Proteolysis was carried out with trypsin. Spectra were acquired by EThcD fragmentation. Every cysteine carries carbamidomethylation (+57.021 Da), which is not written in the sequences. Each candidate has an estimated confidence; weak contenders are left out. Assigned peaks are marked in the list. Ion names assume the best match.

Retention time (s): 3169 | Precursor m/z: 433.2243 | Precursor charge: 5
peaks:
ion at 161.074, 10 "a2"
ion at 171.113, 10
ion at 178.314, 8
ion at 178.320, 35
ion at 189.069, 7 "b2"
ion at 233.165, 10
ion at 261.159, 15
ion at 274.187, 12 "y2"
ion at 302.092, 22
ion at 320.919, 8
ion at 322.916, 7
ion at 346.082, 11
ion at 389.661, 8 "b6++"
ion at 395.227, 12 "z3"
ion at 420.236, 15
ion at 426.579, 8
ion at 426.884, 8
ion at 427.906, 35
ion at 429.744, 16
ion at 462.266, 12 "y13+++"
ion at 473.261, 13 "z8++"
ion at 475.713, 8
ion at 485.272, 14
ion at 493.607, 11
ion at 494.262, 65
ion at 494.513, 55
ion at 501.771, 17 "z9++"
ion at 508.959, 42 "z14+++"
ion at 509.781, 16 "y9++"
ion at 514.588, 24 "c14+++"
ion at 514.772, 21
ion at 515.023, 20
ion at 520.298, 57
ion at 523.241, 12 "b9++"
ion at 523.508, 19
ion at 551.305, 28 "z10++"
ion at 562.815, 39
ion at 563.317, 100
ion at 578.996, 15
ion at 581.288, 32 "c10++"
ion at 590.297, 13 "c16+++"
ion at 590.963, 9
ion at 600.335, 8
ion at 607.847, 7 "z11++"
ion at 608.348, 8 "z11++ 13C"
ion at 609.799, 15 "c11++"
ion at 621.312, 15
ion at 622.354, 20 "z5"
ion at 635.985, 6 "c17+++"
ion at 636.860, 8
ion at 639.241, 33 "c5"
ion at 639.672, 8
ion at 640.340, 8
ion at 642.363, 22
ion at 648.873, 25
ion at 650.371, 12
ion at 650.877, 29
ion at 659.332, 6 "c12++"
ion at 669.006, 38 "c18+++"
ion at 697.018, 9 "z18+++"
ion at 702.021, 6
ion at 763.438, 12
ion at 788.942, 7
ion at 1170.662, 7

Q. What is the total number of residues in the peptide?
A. Length: 19 residues.

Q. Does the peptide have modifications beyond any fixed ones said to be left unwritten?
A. No, nothing to report.

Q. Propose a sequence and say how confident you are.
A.
  GMCCLRPGIVGVSHNIHVR (0.99)